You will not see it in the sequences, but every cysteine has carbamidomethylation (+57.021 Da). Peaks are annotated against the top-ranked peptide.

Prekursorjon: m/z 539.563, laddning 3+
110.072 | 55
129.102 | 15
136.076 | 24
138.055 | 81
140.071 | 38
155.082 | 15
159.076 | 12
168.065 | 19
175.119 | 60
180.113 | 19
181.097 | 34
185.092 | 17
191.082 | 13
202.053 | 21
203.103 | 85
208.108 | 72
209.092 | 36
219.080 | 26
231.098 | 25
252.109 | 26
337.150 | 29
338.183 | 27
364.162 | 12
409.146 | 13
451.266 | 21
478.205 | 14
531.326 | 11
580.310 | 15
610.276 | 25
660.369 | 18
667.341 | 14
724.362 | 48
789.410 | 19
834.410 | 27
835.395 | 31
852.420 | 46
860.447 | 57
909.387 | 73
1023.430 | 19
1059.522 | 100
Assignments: 175.119 -> y1 +R, 610.276 -> y4 +CFQ, 909.387 -> y7 +PSD, 1023.430 -> y8 +N, 231.098 -> b2 +TE, 203.103 -> a2, 364.162 -> internal PEH, 478.205 -> internal PEHN, 110.072 -> immonium H
Plausible peptides:
1) TEPEHNPSDCFQR | 0.90
Modifications: only the fixed ones
Formula: C66H97N21O25S
Calculated mass: 1615.6685 Da
Backbone bonds with an ion: 5 of 12
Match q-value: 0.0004
Precursor neutral mass: 1615.667 Da
Order not fixed by the main ion series: T1-E2, P3-H5, P7-D9, C10-Q12

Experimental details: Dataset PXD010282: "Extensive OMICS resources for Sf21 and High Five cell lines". Organisms in this study: Spodoptera frugiperda and Trichoplusia ni. Recorded for this sample: strain: Sf21; material: cells; extract: tryptic peptides, high pH reversed-phase prefractionated; method: MaxQuant Andromeda peak list, HCD FTMS. The digesting enzyme was trypsin. Multiply charged fragments may be listed at their singly charged m/z, since the data were charge-deconvoluted.